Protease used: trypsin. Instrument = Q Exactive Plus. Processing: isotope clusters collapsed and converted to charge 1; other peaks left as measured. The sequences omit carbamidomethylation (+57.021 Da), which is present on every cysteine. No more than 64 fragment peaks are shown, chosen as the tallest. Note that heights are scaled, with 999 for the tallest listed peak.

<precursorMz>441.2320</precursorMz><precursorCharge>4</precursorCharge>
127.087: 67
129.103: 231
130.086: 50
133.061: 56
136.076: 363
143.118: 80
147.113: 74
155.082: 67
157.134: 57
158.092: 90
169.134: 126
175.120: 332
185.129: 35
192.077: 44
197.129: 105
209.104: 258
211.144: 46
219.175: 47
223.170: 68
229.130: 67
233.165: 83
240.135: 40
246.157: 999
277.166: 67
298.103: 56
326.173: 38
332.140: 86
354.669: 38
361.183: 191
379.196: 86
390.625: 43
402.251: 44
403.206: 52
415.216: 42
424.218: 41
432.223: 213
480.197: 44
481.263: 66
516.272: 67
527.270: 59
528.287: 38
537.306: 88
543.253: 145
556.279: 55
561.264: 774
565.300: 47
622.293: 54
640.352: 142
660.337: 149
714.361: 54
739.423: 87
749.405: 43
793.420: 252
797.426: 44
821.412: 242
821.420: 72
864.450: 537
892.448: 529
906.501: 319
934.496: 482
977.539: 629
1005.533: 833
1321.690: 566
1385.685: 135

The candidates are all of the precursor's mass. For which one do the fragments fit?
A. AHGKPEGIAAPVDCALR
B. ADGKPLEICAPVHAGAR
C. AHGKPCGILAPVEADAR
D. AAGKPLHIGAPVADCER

The answer is C. The number of matched b and y ions is 3 for A, 2 for B, 12 for C and 1 for D.

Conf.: 0.99
Peak identities:
157.134: LA-CO internal
158.092: y1-NH3
169.134: PV-CO internal
175.120: y1
185.129: LA internal
197.129: PV internal
209.104: b2
229.130: y2-NH3
246.157: y2
326.173: PVE internal
354.669: b7++
361.183: y3
379.196: y7++
432.223: y4
543.253: y5-H2O
561.264: y5
660.337: y6
793.420: a8
821.412: b8
906.501: a9
934.496: b9
977.539: a10
1005.533: b10